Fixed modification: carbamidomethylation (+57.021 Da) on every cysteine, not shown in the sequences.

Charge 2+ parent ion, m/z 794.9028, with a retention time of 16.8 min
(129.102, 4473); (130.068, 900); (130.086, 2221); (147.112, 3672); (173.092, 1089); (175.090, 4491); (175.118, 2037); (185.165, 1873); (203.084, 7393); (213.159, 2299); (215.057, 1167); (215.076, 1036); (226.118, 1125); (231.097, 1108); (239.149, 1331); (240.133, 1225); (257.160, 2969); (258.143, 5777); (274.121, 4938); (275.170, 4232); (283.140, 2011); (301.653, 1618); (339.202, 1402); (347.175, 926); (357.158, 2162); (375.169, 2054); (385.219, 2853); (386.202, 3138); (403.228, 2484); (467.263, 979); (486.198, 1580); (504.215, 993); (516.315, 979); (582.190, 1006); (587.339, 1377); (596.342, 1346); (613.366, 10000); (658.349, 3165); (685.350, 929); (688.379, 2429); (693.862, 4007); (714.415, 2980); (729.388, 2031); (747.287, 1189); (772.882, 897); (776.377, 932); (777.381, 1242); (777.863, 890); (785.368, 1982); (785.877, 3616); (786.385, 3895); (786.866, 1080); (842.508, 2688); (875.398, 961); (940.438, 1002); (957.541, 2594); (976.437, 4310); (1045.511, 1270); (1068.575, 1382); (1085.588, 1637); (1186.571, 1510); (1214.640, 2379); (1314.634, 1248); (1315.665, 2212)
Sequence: MAATEQDKTPLQQK, 0.99
Calculated monoisotopic mass: 1587.7927 Da | Explained intensity: 77% | Backbone bonds with an ion: 13 of 13 | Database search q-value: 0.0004 | Protein's organism: Mus musculus | Residues the ladder does not order: none
Fragment assignments: 129.10 y1-H2O, 130.09 y1-NH3, 147.11 y1, 173.09 internal AT, 175.09 a2, 203.08 b2, 231.10 internal TE, 257.16 y2-H2O, 258.14 y2-NH3, 274.12 b3, 275.17 y2, 339.20 internal PLQ, 347.18 a4, 357.16 b4-H2O, 375.17 b4, 385.22 y3-H2O, 386.20 y3-NH3, 403.23 y3, 467.26 internal PLQQ, 486.20 b5-H2O, 504.22 b5, 516.32 y4, 596.34 y5-NH3, 613.37 y5, 658.35 y11²⁺, 685.35 y12-NH3²⁺, 693.86 y12²⁺, 714.42 y6, 729.39 y13²⁺, 747.29 b7, 786.39 parent-NH3²⁺, 842.51 y7, 875.40 b8, 957.54 y8, 976.44 b9, 1068.58 y9-NH3, 1085.59 y9, 1186.57 b11, 1214.64 y10, 1314.63 b12, 1315.67 y11

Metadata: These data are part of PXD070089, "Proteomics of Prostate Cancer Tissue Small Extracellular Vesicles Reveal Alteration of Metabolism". Species sampled: Mus musculus. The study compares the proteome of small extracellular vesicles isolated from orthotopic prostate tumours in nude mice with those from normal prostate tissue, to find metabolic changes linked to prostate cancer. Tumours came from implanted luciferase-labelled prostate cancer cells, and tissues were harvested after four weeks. Conditions of this sample: material: prostate tissue small extracellular vesicles; extract: ultracentrifugation with iodixanol density cushion. Protein digestion was performed with trypsin. The fragmentation method was HCD, and the measurements were made on Q Exactive HF.